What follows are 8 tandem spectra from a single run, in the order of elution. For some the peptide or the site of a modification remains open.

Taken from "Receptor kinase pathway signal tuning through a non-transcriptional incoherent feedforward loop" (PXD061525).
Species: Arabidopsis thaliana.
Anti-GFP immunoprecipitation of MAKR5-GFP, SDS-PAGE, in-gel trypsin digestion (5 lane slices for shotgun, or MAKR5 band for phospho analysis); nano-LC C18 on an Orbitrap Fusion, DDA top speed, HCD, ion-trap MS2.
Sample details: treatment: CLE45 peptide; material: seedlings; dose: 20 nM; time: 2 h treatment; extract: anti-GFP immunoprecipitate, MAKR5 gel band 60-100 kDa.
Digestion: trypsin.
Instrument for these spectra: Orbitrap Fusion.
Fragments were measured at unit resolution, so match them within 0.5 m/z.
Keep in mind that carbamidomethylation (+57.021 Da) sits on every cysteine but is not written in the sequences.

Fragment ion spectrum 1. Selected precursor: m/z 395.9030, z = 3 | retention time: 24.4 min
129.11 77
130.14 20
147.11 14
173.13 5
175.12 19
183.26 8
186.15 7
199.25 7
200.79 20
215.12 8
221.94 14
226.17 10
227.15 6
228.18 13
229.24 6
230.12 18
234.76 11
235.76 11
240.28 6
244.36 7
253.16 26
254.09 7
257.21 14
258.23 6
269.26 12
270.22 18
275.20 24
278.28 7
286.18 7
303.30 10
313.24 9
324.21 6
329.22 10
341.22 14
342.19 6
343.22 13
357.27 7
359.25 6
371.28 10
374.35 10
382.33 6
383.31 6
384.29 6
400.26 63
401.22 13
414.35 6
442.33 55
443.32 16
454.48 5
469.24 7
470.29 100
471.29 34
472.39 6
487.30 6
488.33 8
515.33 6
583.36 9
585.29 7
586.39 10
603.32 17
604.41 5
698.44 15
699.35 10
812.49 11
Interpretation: no peptide assigned

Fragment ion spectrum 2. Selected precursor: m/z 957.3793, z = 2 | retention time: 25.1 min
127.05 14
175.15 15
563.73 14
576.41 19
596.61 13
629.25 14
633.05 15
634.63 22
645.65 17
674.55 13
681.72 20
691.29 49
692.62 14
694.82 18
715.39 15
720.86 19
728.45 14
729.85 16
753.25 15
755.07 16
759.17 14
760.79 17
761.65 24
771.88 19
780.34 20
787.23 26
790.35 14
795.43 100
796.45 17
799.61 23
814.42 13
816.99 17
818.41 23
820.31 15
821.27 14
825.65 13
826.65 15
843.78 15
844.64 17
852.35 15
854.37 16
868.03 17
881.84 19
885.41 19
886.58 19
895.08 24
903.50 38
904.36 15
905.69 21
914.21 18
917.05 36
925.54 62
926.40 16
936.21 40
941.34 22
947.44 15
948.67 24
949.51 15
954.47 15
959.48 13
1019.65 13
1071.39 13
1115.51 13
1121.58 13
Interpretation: no confident match

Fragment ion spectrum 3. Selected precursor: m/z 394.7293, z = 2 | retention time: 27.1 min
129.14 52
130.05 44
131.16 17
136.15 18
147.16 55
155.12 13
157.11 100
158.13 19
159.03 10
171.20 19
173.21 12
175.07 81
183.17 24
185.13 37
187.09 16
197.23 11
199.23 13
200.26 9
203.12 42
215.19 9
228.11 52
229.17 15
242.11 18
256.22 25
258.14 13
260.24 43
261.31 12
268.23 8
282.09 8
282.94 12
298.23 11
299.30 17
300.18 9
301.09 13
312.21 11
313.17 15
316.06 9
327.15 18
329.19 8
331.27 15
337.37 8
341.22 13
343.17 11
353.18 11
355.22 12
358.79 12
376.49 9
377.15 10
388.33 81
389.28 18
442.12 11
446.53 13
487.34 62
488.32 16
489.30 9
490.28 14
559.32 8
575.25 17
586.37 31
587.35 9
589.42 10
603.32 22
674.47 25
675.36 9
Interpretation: SDVVGALK, highly likely, 95%
Mods: none
Theoretical neutral mass: 787.4440 Da
Cleavages seen: 6 of 7
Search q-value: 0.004
Interpreted peaks:
y1-H2O 129.14
y1 147.16
a2 175.07
b2-H2O 185.13
b2 203.12
y2 260.24
y3 331.27
y4 388.33
y4 13C 389.28
y5 487.34
y5 13C 488.32
y6 586.37
y6 13C 587.35

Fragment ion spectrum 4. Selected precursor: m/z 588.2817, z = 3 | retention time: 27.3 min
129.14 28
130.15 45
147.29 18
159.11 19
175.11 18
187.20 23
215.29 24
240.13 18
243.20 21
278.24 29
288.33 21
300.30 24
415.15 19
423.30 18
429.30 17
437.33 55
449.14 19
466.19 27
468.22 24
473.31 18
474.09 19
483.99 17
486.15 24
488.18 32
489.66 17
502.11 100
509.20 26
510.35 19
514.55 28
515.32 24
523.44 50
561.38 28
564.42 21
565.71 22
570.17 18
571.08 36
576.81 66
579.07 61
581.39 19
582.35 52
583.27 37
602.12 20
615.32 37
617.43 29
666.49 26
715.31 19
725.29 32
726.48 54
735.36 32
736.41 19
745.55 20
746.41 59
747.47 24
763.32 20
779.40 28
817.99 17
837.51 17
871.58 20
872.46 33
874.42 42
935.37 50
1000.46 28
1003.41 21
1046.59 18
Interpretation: QYRWEQEQISHMK, almost certain, 99%
Mods: none
Theoretical neutral mass: 1761.8257 Da
Cleavages seen: 7 of 12
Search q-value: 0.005
Species: Arabidopsis thaliana
Interpreted peaks:
y1-H2O 129.14
imm(W) 159.11
y2 278.24
y3 415.15
y4 502.11
y9²⁺ or b8-H2O²⁺ 565.71
prec-H2O³⁺ 582.35
y5 615.32
b5 763.32
y12²⁺ 817.99
y7 872.46
y8 1000.46

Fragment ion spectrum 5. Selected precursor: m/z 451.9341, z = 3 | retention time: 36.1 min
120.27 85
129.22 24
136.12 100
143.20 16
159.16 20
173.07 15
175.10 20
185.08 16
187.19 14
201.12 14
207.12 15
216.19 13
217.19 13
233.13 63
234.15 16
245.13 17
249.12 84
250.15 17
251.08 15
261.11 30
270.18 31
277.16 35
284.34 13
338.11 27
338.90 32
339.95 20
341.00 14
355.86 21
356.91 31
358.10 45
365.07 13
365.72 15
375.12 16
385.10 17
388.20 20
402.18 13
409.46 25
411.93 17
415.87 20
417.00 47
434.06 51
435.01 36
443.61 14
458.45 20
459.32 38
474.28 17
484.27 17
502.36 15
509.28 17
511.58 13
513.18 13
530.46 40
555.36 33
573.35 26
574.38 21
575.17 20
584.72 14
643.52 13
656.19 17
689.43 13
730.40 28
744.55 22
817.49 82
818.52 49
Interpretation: FLYLSSLAGVRK, highly likely, 90%
Mods: none
Theoretical neutral mass: 1352.7816 Da
Cleavages seen: 7 of 11
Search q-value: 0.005
Interpreted peaks:
imm(F) 120.27
imm(Y) 136.12
a2 233.13
b2 261.11
y7²⁺ 365.72
y3 402.18
y8²⁺ 409.46
y4 459.32
y5 530.46
y6 643.52
y7 730.40
y8 817.49
y8 13C 818.52

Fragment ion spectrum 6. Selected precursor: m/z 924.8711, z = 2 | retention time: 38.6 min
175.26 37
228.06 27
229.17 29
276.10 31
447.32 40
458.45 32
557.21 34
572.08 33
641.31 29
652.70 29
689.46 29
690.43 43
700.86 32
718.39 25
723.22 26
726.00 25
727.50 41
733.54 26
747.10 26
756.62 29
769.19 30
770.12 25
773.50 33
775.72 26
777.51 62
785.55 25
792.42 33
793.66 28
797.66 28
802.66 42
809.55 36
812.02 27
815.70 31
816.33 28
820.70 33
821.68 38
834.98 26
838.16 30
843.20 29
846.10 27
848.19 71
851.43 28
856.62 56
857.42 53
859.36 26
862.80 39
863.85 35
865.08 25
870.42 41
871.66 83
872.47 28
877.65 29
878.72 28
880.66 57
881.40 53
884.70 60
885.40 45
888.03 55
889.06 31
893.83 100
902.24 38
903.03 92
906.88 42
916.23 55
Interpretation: unknown

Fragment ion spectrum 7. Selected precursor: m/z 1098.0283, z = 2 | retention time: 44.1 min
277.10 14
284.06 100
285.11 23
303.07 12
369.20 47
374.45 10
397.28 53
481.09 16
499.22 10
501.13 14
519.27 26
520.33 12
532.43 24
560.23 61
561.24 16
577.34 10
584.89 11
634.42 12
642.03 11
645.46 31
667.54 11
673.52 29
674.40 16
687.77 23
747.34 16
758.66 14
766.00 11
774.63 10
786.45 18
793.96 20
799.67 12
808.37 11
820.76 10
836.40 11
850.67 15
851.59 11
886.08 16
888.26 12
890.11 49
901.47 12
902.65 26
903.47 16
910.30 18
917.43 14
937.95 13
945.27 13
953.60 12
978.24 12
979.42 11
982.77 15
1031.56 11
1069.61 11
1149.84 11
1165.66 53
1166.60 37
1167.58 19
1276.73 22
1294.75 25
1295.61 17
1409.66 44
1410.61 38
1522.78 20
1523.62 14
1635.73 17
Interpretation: PADIYLIDEPSAYLDSEQR, highly likely, 90%
Mods: none
Theoretical neutral mass: 2194.0430 Da
Cleavages seen: 12 of 18
Interpreted peaks:
b3 284.06
y2 303.07
a4 369.20
b4 397.28
y4 519.27
y4 13C 520.33
a5 532.43
b5 560.23
b5 13C 561.24
y5 634.42
a6 645.46
b6 673.52
b6 13C 674.40
y6 747.34
b7 786.45
b8 901.47
y7 910.30
y10 1165.66
y10 13C 1166.60
y11 1294.75
y11 13C 1295.61
y12 1409.66
y12 13C 1410.61
y13 1522.78
y13 13C 1523.62
y14 1635.73

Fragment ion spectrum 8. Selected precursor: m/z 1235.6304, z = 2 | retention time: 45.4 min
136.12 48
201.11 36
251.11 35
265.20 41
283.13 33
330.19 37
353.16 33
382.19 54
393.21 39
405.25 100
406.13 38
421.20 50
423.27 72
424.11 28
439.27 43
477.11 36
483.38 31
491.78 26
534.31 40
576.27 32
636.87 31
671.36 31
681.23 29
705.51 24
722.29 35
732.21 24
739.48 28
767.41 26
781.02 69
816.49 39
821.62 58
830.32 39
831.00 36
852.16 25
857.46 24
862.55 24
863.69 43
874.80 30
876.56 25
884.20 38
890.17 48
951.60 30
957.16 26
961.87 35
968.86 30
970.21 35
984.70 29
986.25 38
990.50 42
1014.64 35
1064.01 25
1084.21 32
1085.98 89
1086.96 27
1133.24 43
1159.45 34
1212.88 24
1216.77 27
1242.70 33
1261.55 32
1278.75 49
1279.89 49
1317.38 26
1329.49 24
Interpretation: SLEFVYIHSTTPANVAVSSYTLA, highly likely, 85%
Mods: none
Theoretical neutral mass: 2469.2428 Da
Cleavages seen: 7 of 22
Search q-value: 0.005
Interpreted peaks:
imm(Y) 136.12
b2 201.11
b3 330.19
b4 477.11
b5 576.27
b6 739.48
b20²⁺ 1084.21
b11 1278.75
b11 13C 1279.89